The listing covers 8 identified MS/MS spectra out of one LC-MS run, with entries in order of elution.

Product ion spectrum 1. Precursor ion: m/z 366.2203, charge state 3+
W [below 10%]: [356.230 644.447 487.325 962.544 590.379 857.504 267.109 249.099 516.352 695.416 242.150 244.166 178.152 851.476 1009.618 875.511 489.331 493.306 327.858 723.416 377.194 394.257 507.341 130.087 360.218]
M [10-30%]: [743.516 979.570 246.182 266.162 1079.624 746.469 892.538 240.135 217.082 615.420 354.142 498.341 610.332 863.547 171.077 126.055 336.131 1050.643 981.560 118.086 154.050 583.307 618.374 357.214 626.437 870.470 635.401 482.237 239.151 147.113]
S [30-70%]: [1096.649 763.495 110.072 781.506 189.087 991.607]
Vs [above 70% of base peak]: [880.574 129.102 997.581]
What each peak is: 118.086 y_1+, 246.182 y_2+, 487.325 y_4+, 244.166 y_4++, 615.420 y_5+, 743.516 y_6+, 880.574 y_7+, 1009.618 y_8+, 217.082 b_2+, 354.142 b_3+, 482.237 b_4+, 610.332 b_5+, 723.416 b_6+, 851.476 b_7+, 979.570 b_8+, 356.230 y_3-H2O+, 357.214 y_3-NH3+, 863.547 y_7-NH3+, 991.607 y_8-H2O+, 336.131 b_3-H2O+, 962.544 b_8-NH3+, 189.087 a_2+, 360.218 parent-H2O+++, 1096.649 parent+, 242.150 internal-LQ, 249.099 internal-EH-H2O, 266.162 internal-HK, 267.109 internal-EH, 394.257 internal-HKK, 498.341 internal-KKLQ, 507.341 internal-HKKL, 110.072 H immonium
Leading candidate: SEHKKLQKV, 99%
Elemental formula: C48H85N15O14 | Error: -0.9 ppm | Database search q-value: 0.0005 | Protein match: Centrosomal protein of 170 kDa (CEP170, Q5SW79) | Measured neutral mass: 1095.639 Da

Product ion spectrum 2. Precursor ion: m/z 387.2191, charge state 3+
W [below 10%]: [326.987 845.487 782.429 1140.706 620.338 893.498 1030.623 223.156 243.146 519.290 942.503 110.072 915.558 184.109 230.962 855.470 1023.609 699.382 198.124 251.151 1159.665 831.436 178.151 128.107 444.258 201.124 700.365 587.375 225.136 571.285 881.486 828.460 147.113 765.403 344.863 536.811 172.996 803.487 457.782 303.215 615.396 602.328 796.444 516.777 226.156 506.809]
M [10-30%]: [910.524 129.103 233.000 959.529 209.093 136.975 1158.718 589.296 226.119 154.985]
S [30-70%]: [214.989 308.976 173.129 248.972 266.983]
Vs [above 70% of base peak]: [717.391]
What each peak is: 147.113 y_1+, 303.215 y_2+, 519.290 y_4+, 620.338 y_5+, 717.391 y_6+, 845.487 y_7+, 959.529 y_8+, 536.811 y_9++, 201.124 b_2+, 129.103 y_1-H2O+, 602.328 y_5-H2O+, 699.382 y_6-H2O+, 700.365 y_6-NH3+, 828.460 y_7-NH3+, 942.503 y_8-NH3+, 173.129 a_2+, 571.285 internal-PTSER
Leading candidate: SINKPTSERK, 99%
Elemental formula: C48H86N16O17 | Error: -0.2 ppm | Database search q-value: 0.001 | Protein match: Kinetochore protein NDC80 homolog (NDC80, O14777) | Measured neutral mass: 1158.635 Da

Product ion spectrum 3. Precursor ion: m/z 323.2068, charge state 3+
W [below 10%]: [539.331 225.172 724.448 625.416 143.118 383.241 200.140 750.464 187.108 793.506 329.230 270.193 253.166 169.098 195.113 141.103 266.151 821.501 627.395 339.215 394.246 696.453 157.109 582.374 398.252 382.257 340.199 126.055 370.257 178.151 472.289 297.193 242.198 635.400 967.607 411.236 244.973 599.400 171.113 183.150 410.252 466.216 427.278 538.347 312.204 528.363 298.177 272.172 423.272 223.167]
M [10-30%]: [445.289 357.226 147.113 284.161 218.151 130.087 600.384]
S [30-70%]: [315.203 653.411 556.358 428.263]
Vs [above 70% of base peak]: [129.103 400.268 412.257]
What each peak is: 147.113 y_1+, 218.151 y_2+, 315.203 y_3+, 412.257 y_4+, 270.193 b_2+, 357.226 b_3+, 428.263 b_4+, 556.358 b_5+, 653.411 b_6+, 750.464 b_7+, 821.501 b_8+, 129.103 y_1-H2O+, 130.087 y_1-NH3+, 200.140 y_2-H2O+, 297.193 y_3-H2O+, 298.177 y_3-NH3+, 394.246 y_4-H2O+, 253.166 b_2-NH3+, 339.215 b_3-H2O+, 340.199 b_3-NH3+, 410.252 b_4-H2O+, 411.236 b_4-NH3+, 538.347 b_5-H2O+, 539.331 b_5-NH3+, 635.400 b_6-H2O+, 242.198 a_2+, 329.230 a_3+, 400.268 a_4+, 528.363 a_5+, 625.416 a_6+, 793.506 a_8+, 967.607 parent+, 141.103 internal-PA-CO, 169.098 internal-PA, 195.113 internal-PP, 266.151 internal-PPA
Leading candidate: RLSAKPPAK, 99%
Elemental formula: C43H78N14O11 | Error: +1.2 ppm | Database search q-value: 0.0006 | Protein match: Non-histone chromosomal protein HMG-14 (HMGN1, P05114) | Measured neutral mass: 966.599 Da

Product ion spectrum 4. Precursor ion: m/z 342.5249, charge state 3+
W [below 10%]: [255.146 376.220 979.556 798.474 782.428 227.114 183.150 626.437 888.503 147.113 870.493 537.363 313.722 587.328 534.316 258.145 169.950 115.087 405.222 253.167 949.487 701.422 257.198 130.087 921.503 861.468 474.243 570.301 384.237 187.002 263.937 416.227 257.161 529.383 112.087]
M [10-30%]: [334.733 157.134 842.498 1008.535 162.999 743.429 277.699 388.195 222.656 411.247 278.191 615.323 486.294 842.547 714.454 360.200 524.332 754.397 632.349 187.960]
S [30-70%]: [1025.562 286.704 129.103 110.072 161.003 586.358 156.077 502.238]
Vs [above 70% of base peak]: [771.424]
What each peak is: 156.077 y_1+, 255.146 y_2+, 411.247 y_3+, 524.332 y_4+, 782.428 y_7+, 388.195 b_4+, 502.238 b_5+, 615.323 b_6+, 771.424 b_7+, 870.493 b_8+, 921.503 y_8-NH3+, 227.114 b_2-NH3+, 754.397 b_7-NH3+, 360.200 a_4+, 474.243 a_5+, 587.328 a_6+, 743.429 a_7+, 842.498 a_8+, 1025.562 parent+, 384.237 internal-NLR, 110.072 H immonium, 112.087 R-NH3 immonium
Leading candidate: SRGSNLRVH, 99%
Elemental formula: C41H72N18O13 | Error: +0.2 ppm | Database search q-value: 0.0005 | Protein match: Large ribosomal subunit protein uL22 (RPL17, P18621) | Measured neutral mass: 1024.553 Da

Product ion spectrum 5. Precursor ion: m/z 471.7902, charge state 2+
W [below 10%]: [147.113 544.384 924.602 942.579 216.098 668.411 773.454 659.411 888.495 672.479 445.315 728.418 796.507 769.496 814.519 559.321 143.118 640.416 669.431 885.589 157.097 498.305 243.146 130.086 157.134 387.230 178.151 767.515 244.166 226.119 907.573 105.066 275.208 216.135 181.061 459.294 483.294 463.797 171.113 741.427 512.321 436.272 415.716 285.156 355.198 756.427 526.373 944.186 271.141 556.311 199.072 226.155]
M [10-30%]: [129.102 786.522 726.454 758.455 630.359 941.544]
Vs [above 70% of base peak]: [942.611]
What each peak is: 147.113 y_1+, 559.321 y_6+, 630.359 y_7+, 758.455 y_8+, 436.272 y_9++, 668.411 b_8+, 129.102 y_1-H2O+, 130.086 y_1-NH3+, 741.427 y_8-NH3+, 157.134 a_2+, 640.416 a_8+, 942.579 parent+
Leading candidate: ALKAAAAAQK, 90%
Elemental formula: C41H75N13O12 | Error: +0.0 ppm | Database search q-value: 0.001 | Protein match: Small ribosomal subunit protein uS15m (MRPS15, P82914) | Measured neutral mass: 941.566 Da
Probable second peptide in the scan: GVNKVGLKK [z=2] - 157.097 b_2+, 271.141 b_3+, 275.208 y_2+, 445.315 y_4+, 498.305 b_5+, 544.384 y_5+, 672.479 y_6+, 786.522 y_7+, 796.507 b_8+, 885.589 y_8+

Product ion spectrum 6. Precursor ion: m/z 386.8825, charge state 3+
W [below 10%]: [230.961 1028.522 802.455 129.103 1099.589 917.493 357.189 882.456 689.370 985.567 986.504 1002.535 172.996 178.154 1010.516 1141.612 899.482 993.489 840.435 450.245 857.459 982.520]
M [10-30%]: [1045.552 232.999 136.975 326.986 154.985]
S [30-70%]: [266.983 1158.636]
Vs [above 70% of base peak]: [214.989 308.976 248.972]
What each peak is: 802.455 y_6+, 1002.535 y_8+, 357.189 b_3+, 899.482 b_7+, 450.245 b_7++, 882.456 b_7-NH3+, 1010.516 b_8-NH3+, 1158.636 parent+
Leading candidate: RAEERTRQL, 90%
Elemental formula: C46H83N19O16 | Error: -0.7 ppm | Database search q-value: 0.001 | Protein match: Syntaxin-binding protein 2 (STXBP2, Q15833) | Measured neutral mass: 1157.626 Da

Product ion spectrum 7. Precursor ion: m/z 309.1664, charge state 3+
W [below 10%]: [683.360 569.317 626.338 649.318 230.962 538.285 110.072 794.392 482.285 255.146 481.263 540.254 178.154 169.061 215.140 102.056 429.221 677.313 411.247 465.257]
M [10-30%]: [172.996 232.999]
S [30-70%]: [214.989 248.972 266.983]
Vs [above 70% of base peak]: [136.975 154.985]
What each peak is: 255.146 y_2+, 411.247 y_3+, 482.285 y_4+, 569.317 y_5+, 626.338 y_6+, 683.360 y_7+, 465.257 y_4-NH3+, 794.392 y_8-H2O+, 215.140 a_2+, 102.056 E immonium, 110.072 H immonium
Leading candidate: LEGGSARHV, 90%
Elemental formula: C38H64N14O13 | Error: -0.4 ppm | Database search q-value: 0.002 | Protein match: Ribonuclease P protein subunit p25-like protein (RPP25L, Q8N5L8) | Measured neutral mass: 924.477 Da

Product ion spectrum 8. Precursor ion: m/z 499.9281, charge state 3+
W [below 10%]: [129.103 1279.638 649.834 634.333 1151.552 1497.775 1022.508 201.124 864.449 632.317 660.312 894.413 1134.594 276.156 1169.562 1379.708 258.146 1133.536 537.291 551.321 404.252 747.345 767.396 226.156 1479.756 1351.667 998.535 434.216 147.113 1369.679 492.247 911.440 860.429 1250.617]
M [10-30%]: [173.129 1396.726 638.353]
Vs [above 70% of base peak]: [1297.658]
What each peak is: 147.113 y_1+, 276.156 y_2+, 404.252 y_3+, 551.321 y_4+, 638.353 y_5+, 767.396 y_6+, 864.449 y_7+, 1134.594 y_9+, 1297.658 y_10+, 1396.726 y_11+, 201.124 b_2+, 634.333 b_5+, 860.429 b_7+, 1351.667 b_11+, 129.103 y_1-H2O+, 258.146 y_2-H2O+, 1279.638 y_10-H2O+, 1379.708 y_11-NH3+, 173.129 a_2+, 1497.775 parent+, 434.216 internal-YRN, 492.247 internal-ESFK
Leading candidate: TVYRNPESFKEK, 99%
Elemental formula: C67H104N18O21 | Error: +0.1 ppm | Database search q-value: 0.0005 | Protein match: HIG1 domain family member 2A, mitochondrial (HIGD2A, Q9BW72) | Measured neutral mass: 1496.762 Da

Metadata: Taxon: Homo sapiens. Conditions of this sample: strain: ECN90 beta-cell line; material: pancreatic beta cells; treatment: interferon-alpha; fraction: odd HPLC fractions pool. Protease treatment was omitted before the peptides were measured. The data come from Q Exactive HF.